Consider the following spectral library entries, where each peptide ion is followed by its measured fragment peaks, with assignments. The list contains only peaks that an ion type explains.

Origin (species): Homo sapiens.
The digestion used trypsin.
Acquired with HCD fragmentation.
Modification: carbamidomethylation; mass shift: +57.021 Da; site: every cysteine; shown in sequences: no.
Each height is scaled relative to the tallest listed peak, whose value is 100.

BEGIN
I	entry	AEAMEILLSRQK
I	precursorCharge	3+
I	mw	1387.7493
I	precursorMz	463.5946
MZ	Relative intensity	Ion
101.072	3	imm(Q)
102.056	62	imm(E)
104.053	11	imm(M)
129.103	26	y1-H2O
130.087	19	y1-NH3
147.114	31	y1
173.093	100	a2
173.129	9	int(LS-CO)
175.091	34	int(AM-CO)
183.114	3	int(LS-H2O)
199.181	20	int(IL-CO)
201.088	64	b2
201.124	10	int(LS)
203.085	30	int(AM)
215.140	15	int(EI-CO)
227.176	7	int(IL)
233.096	7	int(ME-CO)
243.134	8	int(EI)
257.162	8	y2-H2O
258.146	9	y2-NH3
261.092	22	int(ME)
272.125	5	b3
275.173	11	y2
332.129	38	int(EAM)
372.741	9	y6++
374.176	8	int(MEI)
429.283	12	y7++
431.273	3	y3
445.213	9	int(AMEI)
484.804	6	y8-H2O++
493.803	13	y8++
501.281	3	y4-NH3
518.308	34	y4
559.325	14	y9++
594.844	37	y10++
614.364	6	y5-NH3
631.391	52	y5
744.475	52	y6
857.557	24	y7
986.597	17	y8
END
Estimated probability: 99%

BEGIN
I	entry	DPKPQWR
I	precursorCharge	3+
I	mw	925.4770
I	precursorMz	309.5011
MZ	Relative intensity	Ion
158.093	6	y1-NH3
159.093	6	imm(W)
172.590	6	y2-NH3++
175.120	22	y1
185.093	11	a2
195.077	3	b2-H2O
213.088	3	b2
226.120	8	int(PQ)
226.156	21	int(PK)
236.620	9	y3-NH3++
245.130	2	y3++
271.159	66	y6+++
285.147	18	y4-NH3++
293.660	20	y4++
341.183	3	b3
344.175	6	y2-NH3
349.197	3	y5-NH3++
357.708	29	y5++
361.201	54	y2
406.237	9	y6++
472.233	62	y3-NH3
489.258	12	y3
569.285	11	y4-NH3
586.313	100	y4
714.404	2	y5
END
Estimated probability: 99%

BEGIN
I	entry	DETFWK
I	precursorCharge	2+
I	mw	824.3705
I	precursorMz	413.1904
MZ	Relative intensity	Ion
120.080	42	imm(F)
129.102	13	y1-H2O
130.086	16	y1-NH3
147.112	32	y1
159.091	51	imm(W)
217.081	100	a2
221.127	13	int(TF-CO)
227.065	2	b2-H2O
231.113	1	int(TF-H2O)
245.075	35	b2
249.122	7	int(TF)
282.150	1	y4-H2O++
315.180	5	y2-H2O
316.163	12	y2-NH3
328.112	8	b3-H2O
333.190	84	y2
334.153	7	int(FW)
346.121	4	b3
404.186	4	precursor-H2O++
435.199	5	int(TFW)
475.179	1	b4-H2O
480.258	29	y3
563.292	4	y4-H2O
581.305	74	y4
692.334	8	y5-H2O
710.348	2	y5
END
Estimated probability: 99%

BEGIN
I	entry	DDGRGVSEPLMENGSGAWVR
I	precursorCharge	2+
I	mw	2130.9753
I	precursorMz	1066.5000
MZ	Relative intensity	Ion
112.087	1	imm(R-NH3)
158.093	1	y1-NH3
159.091	4	imm(W)
175.119	17	y1
257.160	1	y2-NH3
274.186	1	y2
427.156	2	b4-NH3
443.239	1	y3-NH3
444.184	5	b4
588.324	1	y5
600.269	1	b6
658.821	2	y12++
687.299	1	b7
732.375	1	y7
816.346	14	b8
829.394	2	y8-NH3
846.418	7	y8
942.468	1	y18-H2O++
942.956	4	y18-NH3++
951.465	100	y18++
975.468	3	y9
1000.460	1	y19-NH3++
1008.979	33	y19++
1026.475	1	b10
1057.487	13	precursor-H2O++
1057.981	20	precursor-NH3++
1106.501	4	y10
1157.521	1	b11
1286.562	4	b12
1299.615	1	y12-NH3
1316.638	23	y12
1445.678	2	y13
1532.706	7	y14
1688.795	4	y16
1957.875	2	b19
END
Estimated probability: 90%